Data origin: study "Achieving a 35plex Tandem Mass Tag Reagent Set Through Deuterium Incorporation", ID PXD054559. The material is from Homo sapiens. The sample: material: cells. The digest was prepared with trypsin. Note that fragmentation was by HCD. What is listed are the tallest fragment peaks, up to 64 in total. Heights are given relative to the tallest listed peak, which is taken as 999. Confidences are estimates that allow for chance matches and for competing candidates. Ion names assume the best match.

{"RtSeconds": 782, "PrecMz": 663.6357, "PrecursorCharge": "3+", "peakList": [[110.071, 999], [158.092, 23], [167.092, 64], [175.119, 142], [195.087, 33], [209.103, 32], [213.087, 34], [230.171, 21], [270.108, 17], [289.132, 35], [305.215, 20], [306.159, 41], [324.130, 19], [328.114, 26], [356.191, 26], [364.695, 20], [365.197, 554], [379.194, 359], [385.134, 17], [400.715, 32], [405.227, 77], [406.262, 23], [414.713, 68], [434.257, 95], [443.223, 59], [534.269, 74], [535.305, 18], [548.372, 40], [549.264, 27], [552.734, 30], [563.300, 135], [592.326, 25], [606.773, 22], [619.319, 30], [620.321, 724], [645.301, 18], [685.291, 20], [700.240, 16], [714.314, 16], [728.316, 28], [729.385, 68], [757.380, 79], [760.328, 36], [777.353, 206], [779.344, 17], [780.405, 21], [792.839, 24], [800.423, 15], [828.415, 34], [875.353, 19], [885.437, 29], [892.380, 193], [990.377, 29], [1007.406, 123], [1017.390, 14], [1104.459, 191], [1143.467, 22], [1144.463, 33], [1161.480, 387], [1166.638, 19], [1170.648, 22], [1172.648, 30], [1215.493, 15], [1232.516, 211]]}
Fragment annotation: 110.07: imm(H); 620.32: b3; 1161.48: y10; 379.19: b4(2+); 1232.52: y11; 777.35: y6; 892.38: y7; 1104.46: y9; 175.12: y1; 563.30: b2; 1007.41: y8; 434.26: b1; 757.38: b4; 405.23: y3; 534.27: y4; 729.39: a4; 414.71: b5(2+); 167.09: int GH-CO; 443.22: b6(2+); 306.16: y2; 760.33: y6-NH3; 289.13: y2-NH3; 828.42: b5; 213.09: int PD; 195.09: int GH; 1144.46: y10-NH3; 209.10: int HA; 552.73: y9(2+); 990.38: y8-NH3; 885.44: b6; 728.32: b11(2+); 549.26: b8(2+); 328.11: int PDD; 592.33: a3; 792.84: b12(2+); 406.26: a1; 158.09: y1-NH3; 1143.47: y10-H2O; 606.77: b9(2+); 305.22: tag ion; 685.29: y12(2+); 324.13: int EGH; 875.35: y7-NH3; 645.30: y5-H2O; 535.31: a2; 385.13: int GPDD; 270.11: int GPD; 700.24: int PDDNEE; 1215.49: y11-NH3; 800.42: a5
First choice: (tmtpro)-EEGHAGPDDNEEVMR
Assignment confidence: 99%
Modifications: a TMTpro tag on the N-terminus
Molecular formula: C74[13C]7H126N22[15N]2O32S
Explained intensity: 85%
Backbone bonds with an ion: 13 of 14
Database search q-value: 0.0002
Protein match: General transcription factor IIE subunit 1 (GTF2E1, P29083)
Location: 309-323
Organism: Homo sapiens
Neutral mass: 1987.885 Da
Order not shown by the fragments: N10-E11